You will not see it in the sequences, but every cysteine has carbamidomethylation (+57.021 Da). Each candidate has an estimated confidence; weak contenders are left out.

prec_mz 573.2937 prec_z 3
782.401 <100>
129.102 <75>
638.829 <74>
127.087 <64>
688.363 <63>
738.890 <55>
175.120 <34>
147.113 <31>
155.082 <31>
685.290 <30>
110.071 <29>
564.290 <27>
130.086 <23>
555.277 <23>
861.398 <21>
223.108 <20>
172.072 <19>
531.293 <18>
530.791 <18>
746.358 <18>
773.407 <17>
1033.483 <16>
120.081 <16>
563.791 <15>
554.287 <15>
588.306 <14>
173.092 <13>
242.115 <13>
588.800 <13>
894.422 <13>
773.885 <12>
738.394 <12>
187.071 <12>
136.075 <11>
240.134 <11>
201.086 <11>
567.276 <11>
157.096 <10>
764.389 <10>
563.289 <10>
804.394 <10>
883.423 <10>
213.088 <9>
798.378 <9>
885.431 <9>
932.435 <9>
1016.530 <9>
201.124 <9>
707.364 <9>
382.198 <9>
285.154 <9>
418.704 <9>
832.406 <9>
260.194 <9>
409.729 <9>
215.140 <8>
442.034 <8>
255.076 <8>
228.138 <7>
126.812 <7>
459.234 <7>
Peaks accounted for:
y1 175.120
y6(2+) 409.729
y8(2+) 530.791
y9(2+) 588.306
y10(2+) 638.829
y11(2+) 688.363
y12(2+) 738.890
y13(2+) 782.401
y14(3+) 554.287
b2 155.082
b3 242.115
y13-H2O(2+) 773.407
y13-NH3(2+) 773.885
a2 127.087
int. TV 201.124
y8(2+) isotope 531.293
Call: GPSTVTDLEETKRER - 99%
Modified residues: none
Calculated mass: 1716.8642 Da
Explained intensity: 45%
Cleavages seen: 9 of 14
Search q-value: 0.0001
Source protein: AP-2 complex subunit alpha-2 (Ap2a2, P17427)
Protein positions: 620-634

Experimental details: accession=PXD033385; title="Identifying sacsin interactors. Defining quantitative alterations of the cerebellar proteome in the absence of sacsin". The study covers Homo sapiens and Mus musculus. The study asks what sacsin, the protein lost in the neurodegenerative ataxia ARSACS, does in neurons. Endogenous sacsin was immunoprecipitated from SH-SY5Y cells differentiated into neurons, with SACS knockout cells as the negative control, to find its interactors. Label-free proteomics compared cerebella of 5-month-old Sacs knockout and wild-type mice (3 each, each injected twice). Recorded for this sample: strain: C57BL/6; material: cerebellum; genotype: Sacs knockout; extract: whole tissue lysate (8 M urea); method: Orbitrap Exploris 480. The protease used was trypsin. Fragmentation = HCD.